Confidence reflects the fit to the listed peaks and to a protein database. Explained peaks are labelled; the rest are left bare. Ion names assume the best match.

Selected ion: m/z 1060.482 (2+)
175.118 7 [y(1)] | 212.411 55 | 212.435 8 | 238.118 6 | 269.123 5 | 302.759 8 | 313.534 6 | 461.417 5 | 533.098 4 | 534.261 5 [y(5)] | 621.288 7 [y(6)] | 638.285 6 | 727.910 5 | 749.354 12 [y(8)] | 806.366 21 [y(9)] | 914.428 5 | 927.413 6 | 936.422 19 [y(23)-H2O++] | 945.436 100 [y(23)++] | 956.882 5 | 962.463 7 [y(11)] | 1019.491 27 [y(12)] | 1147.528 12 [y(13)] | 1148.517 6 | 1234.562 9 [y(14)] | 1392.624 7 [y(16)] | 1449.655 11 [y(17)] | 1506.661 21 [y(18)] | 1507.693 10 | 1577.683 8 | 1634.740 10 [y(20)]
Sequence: ETPGTGAGGGTSQGGVGGASSSGQR
Confidence: 99%
Could also be: none found
PTMs: none; Formula: C81H134N30O37; Calculated mass: 2118.9526 Da; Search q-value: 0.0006; Protein match: RRM domain-containing protein (CHLRE_02g146200v5, A0A2K3E3P0); Position in protein: 134-158; Species: Chlamydomonas reinhardtii; Stretches of unproven order: E1-T2, P3-T5, G6-A7, G10-T11, G15-V16, G18-A19, S21-Q24

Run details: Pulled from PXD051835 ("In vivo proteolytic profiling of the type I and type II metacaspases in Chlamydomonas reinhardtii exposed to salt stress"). The sample is from Chlamydomonas reinhardtii. Cell lysis, protein N-termini and lysines butyrylated with light (wild type) or heavy 13C4 (mutant) NHS-butyrate, 1:1 mixing, ArgC-like trypsin digestion, SCX N-terminal peptide enrichment, methionine oxidation; nanoLC C18, Q Exactive HF DDA top-8. Sample conditions: material: cells; extract: N-terminal peptides enriched by strong cation exchange; mix: wild type (light label) and metacaspase mutant (heavy label). The peptides result from digestion with trypsin. Data were collected with HCD fragmentation on Q Exactive HF.